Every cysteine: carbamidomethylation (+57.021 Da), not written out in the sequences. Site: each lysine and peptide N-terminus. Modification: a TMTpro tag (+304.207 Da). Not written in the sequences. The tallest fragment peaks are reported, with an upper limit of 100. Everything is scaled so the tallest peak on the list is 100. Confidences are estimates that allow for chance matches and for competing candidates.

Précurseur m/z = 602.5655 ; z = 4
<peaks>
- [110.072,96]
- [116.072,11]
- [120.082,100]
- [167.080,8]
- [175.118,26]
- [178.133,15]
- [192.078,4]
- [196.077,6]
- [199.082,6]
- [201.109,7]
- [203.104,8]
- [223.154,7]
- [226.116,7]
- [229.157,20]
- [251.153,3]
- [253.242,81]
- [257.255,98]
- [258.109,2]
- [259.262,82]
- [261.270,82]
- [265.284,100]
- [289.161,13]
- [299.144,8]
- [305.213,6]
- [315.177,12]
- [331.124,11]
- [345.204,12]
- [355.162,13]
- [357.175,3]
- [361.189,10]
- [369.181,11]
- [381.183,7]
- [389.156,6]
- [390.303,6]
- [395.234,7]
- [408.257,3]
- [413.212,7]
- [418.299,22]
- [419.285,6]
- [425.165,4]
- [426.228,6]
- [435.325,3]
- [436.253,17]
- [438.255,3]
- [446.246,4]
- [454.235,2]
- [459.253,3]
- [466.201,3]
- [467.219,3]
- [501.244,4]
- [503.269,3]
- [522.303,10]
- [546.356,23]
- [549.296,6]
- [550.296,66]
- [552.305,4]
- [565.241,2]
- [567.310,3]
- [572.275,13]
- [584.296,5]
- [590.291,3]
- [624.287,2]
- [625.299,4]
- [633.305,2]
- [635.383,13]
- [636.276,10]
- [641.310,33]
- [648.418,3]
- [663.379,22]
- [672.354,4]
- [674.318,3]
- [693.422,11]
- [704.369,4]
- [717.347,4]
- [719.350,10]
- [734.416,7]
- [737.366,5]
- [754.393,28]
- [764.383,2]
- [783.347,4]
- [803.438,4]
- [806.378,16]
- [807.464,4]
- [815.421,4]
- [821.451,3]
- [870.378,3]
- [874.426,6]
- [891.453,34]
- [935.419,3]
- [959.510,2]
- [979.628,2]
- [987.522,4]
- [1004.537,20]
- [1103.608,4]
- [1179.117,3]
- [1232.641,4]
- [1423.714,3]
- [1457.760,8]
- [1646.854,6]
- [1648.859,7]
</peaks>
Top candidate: MNLASEPQEVLHIGSAHNR, 99%
Formula: C96[13C]7H168N30[15N]2O32S | Calculated monoisotopic mass: 2406.2399 Da | Precursor mass error: -2.9 ppm | Intensity explained: 32% | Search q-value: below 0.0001 | Measured neutral mass: 2406.233 Da
Fragment matches: 110.072 = immonium H | 175.118 = y1 | 289.161 = y2 | 305.213 = whole tag | 355.162 = int EPQ | 357.175 = int QEV | 408.257 = a1 | 436.253 = b1 | 454.235 = y12³⁺ | 522.303 = a2 | 550.296 = b2 | 552.305 = y10²⁺ | 567.310 = int PQEVL | 624.287 = y6-NH3 | 635.383 = a3 | 641.310 = y6 | 663.379 = b3 | 704.369 = int PQEVLH | 734.416 = b4 | 737.366 = y7-NH3 | 754.393 = y7 | 803.438 = b5-H2O | 821.451 = b5 | 874.426 = y8-NH3 | 891.453 = y8 | 1004.537 = y9 | 1103.608 = y10 | 1232.641 = y11 | 1457.760 = y13
Likely co-fragmented peptide: IQFNESFAEM[Oxidation]NR, 3+, precursor 602.63. Ions: 546.356 = b2 | 565.241 = y4 | 636.276 = y5 | 693.422 = b3 | 783.347 = y6 | 807.464 = b4 | 870.378 = y7

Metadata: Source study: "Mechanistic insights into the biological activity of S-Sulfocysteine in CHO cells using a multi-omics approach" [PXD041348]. The material is from Cricetulus griseus. The sample: run type: fraction series; strain: CHO-K1 GS; material: cells; extract: tryptic peptides, high pH reversed-phase fraction; fraction: fraction 3. Protein cleavage by trypsin. MS used: timsTOF Pro.